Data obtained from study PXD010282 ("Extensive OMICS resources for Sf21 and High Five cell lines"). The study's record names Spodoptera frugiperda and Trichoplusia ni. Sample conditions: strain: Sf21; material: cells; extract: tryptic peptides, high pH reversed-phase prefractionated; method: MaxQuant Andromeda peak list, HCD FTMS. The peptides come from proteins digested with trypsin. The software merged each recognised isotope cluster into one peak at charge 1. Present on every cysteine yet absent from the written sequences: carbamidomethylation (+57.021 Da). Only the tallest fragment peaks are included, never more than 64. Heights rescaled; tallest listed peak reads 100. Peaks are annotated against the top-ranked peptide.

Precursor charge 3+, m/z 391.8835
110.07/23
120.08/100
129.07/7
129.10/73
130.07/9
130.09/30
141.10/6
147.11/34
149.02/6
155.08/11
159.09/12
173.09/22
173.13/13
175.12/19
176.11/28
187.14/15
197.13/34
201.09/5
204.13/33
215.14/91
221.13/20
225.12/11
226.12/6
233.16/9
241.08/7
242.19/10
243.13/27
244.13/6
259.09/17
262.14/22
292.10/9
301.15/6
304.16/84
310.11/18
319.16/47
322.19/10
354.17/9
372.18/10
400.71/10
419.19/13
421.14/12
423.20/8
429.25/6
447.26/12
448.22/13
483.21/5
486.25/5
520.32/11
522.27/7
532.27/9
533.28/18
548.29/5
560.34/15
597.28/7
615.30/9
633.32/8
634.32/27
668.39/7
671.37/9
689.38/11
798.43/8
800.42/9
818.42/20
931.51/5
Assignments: 129.10 y1-H2O, 130.09 y1-NH3, 147.11 y1, 204.13 y2, 215.14 a2, 225.12 b2-H2O, 243.13 b2, 301.15 y3-H2O, 319.16 y3, 354.17 int(EIE-H2O), 372.18 int(EIE), 400.71 y7-H2O 2+, 429.25 y4-H2O, 447.26 y4, 486.25 int(ELKN[+0.9840]), 522.27 y9-NH3 2+, 560.34 y5, 671.37 y6-H2O, 689.38 y6, 800.42 y7-H2O, 818.42 y7, 931.51 y8
Proposed peptide: IEIEELKN[+0.9840]GK (very high)
Chemical formula: C51H88N12O19
Precursor error: -0.2 ppm
Explained intensity: 41%
Backbone bonds with an ion: 8 of 9
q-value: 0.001
Stretches of unproven order: I1-E2